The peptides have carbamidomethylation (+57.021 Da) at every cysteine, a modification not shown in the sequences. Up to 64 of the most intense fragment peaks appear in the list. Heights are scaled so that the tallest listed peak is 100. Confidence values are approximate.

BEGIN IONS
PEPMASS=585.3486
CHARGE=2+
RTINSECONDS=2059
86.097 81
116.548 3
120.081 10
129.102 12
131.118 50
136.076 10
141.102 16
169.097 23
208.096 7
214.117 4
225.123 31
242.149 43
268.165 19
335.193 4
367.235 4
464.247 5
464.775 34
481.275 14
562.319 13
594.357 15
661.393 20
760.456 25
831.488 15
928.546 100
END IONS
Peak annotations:
335.193 → y3
562.319 → y5
661.393 → y6
760.456 → y7
831.488 → y8
928.546 → y9
464.775 → y9^2
242.149 → b2
129.102 → y1-H2O
225.123 → b2-NH3
141.102 → int(PA-CO)
169.097 → int(PA)
214.117 → int(VN)
268.165 → int(PAV)
367.235 → int(PAVV)
481.275 → int(PAVVN)
594.357 → int(PAVVNI)
86.097 → immonium L/I
Likeliest peptide: LQPAVVNISTK (confidence 0.99)
PTMs: none; Calculated monoisotopic mass: 1168.6816 Da; Precursor mass error: +0.9 ppm; Measured neutral mass: 1168.683 Da

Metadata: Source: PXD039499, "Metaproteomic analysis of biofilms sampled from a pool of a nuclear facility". Sample details: organism: biofilm bacterial community (Sphingomonas, Caulobacter, Acidovorax); material: biofilm scraped from pool wall; setting: storage pool for radioactive materials in a nuclear facility. The proteins underwent trypsin digestion. Analysis was carried out on Q Exactive HF.